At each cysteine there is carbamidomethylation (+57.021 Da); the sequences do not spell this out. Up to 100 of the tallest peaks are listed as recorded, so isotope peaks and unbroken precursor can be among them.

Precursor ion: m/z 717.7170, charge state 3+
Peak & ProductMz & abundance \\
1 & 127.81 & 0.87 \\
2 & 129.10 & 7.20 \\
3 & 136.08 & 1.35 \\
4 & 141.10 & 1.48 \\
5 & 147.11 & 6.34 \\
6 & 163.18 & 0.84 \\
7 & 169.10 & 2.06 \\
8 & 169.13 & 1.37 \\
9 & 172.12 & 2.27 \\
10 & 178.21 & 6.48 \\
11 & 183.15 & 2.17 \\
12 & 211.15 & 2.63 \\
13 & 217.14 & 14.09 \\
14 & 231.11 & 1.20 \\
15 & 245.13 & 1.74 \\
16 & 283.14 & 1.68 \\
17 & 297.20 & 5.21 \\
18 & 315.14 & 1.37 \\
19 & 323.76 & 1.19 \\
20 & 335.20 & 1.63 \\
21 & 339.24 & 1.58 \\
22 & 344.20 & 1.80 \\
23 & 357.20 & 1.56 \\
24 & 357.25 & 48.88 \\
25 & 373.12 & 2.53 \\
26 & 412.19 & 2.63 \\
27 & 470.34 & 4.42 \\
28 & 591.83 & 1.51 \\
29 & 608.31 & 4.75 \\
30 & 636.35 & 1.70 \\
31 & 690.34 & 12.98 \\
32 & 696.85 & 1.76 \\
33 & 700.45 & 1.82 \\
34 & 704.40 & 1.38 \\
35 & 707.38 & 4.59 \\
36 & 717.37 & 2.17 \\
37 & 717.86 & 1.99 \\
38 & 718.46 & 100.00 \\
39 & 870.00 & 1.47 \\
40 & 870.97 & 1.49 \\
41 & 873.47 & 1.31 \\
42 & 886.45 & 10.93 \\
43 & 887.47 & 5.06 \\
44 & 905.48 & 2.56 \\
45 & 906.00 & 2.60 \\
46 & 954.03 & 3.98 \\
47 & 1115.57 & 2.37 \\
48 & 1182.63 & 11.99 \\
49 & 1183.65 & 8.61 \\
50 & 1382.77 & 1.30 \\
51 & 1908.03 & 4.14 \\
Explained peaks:
mz,ion
129.10,y1-H2O
147.11,y1
217.14,a2
245.13,b2
283.14,int PAN
297.20,int PAK
335.20,y3
412.19,int PANE
591.83,y11++
690.34,y6
886.45,y8
905.48,y17++
954.03,y18++
1182.63,y11
1382.77,y13
Peptide call: MLPANELTVPAKPVPEETSK (0.90)
Formula: C95H159N23O31S
Calculated mass: 2150.1293 Da
Matched intensity: 27%
Bonds covered: 8 of 19
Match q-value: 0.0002
Taxon: Trichoplusia ni
Neutral mass: 2150.129 Da
Order taken from the database: M1-L2, A4-L7, T8-V9, P10-K12, P13-V14, P15-E17, T18-S19

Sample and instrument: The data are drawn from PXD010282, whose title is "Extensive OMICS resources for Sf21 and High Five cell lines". The study covers Spodoptera frugiperda and Trichoplusia ni. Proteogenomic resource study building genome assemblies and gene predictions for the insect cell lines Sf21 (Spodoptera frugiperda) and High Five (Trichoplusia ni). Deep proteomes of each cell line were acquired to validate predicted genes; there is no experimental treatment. Digested with trypsin. Charge deconvolution was applied to those fragments whose charge was readable.